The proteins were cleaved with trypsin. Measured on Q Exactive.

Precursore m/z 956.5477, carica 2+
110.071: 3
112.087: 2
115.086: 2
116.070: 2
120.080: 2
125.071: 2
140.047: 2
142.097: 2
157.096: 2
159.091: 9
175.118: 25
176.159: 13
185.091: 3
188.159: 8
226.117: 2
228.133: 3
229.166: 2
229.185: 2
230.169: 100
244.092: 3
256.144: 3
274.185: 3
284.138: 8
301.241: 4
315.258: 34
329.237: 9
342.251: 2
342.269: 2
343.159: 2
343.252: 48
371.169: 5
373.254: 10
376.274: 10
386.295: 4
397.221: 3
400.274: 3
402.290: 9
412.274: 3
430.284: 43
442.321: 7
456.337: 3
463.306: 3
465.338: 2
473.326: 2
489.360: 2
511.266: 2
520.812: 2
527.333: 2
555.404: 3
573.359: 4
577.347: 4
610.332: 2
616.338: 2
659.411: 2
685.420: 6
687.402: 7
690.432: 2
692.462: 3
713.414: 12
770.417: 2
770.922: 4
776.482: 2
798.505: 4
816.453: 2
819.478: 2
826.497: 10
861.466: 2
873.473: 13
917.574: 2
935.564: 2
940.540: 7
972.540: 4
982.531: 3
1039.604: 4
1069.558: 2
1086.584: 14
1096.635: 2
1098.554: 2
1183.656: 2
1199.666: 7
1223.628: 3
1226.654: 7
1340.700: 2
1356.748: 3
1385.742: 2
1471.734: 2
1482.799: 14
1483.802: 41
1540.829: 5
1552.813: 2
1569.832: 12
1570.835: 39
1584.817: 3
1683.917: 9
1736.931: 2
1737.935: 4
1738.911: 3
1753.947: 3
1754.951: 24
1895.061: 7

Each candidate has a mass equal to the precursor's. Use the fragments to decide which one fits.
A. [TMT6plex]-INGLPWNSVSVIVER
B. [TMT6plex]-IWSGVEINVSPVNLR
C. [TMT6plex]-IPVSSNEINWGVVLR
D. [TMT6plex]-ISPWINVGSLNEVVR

Choice D ([TMT6plex]-ISPWINVGSLNEVVR). Matched b and y ion counts: 3 for A, 3 for B, 5 for C and 21 for D.

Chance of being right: 99%
Interpreted peaks:
112.087: immonium R-NH3
157.096: VG internal
159.091: immonium W
175.118: y1
185.091: SP internal
228.133: IN internal
230.169: cleaved tag
244.092: NE internal
256.144: PW-CO internal
274.185: y2
284.138: PW internal
315.258: a1
343.159: NEV internal
343.252: b1
371.169: SPW internal
373.254: y3
397.221: PWI internal
402.290: a2
412.274: b2-H2O
430.284: b2
511.266: PWIN internal
527.333: b3
610.332: PWINV internal
616.338: y5
685.420: a4
713.414: b4
798.505: a5
816.453: y7
826.497: b5
873.473: y8
940.540: b6
972.540: y9
1039.604: b7
1069.558: y10-NH3
1086.584: y10
1096.635: b8
1183.656: b9
1199.666: y11
1385.742: y12
1482.799: y13
1552.813: y14-NH3
1569.832: y14